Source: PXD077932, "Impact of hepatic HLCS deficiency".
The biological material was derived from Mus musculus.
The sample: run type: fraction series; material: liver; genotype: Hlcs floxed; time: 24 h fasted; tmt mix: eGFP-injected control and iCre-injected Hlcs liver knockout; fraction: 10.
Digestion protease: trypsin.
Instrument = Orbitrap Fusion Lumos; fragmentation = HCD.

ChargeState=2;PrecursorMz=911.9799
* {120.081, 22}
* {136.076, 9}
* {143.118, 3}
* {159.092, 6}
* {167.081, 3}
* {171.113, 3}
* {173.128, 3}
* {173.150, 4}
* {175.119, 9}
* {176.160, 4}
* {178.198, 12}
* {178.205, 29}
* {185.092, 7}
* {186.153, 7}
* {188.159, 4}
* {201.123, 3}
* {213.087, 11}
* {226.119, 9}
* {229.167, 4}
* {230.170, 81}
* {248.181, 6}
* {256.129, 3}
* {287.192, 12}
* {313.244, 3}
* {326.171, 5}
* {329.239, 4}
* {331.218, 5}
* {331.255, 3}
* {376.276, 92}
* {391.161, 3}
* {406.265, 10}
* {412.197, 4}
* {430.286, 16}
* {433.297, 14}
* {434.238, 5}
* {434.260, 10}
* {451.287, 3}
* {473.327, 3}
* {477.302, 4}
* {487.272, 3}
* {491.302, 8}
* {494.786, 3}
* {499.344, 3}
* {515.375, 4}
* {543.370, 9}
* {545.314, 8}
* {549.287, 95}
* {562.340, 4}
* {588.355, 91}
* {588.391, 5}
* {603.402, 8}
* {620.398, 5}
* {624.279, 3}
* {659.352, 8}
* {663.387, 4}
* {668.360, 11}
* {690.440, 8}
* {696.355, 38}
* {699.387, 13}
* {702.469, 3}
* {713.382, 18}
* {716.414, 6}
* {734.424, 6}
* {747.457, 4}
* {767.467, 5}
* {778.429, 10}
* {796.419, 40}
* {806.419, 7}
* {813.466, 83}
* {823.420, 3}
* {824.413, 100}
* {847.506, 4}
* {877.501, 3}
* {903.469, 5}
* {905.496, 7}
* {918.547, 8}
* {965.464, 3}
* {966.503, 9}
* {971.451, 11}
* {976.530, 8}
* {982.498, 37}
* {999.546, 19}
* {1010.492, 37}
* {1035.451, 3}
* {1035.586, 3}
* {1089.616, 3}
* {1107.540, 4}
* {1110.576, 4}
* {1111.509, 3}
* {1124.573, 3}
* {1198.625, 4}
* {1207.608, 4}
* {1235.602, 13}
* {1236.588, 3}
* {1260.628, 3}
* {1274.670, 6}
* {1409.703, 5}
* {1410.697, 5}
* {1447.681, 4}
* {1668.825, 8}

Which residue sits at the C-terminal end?
Lysine, K.

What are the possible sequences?
1) (tmt)-GFDFQWPQPDK(tmt) [high, 99%]

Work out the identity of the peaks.
120.081: F immonium; 159.092: W immonium; 185.092: int PD-28; 213.087: int PD; 226.119: int PQ; 230.170: cleaved tag; 287.192: b1; 376.276: y1; 391.161: int DFQ; 406.265: a2; 412.197: int QWP; 434.260: b2; 491.302: y2; 549.287: b3; 588.355: y3; 668.360: a4; 696.355: b4; 699.387: y4-17; 716.414: y4; 796.419: a5; 813.466: y5; 824.413: b5; 903.469: precursor-17^2+; 982.498: a6; 999.546: y6; 1010.492: b6; 1107.540: b7; 1110.576: y7-17; 1207.608: a8; 1235.602: b8; 1274.670: y8; 1447.681: b10

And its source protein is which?
Regulator of nonsense transcripts 1 (Upf1, Q9EPU0), residues 740 to 750.

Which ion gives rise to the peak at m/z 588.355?
Peak at m/z 588.355, assigned y3: the last 3 residues (PDK), charge 1+.

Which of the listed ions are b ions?
b1, b2, b3, b4, b5, b6, b7, b8 and b10.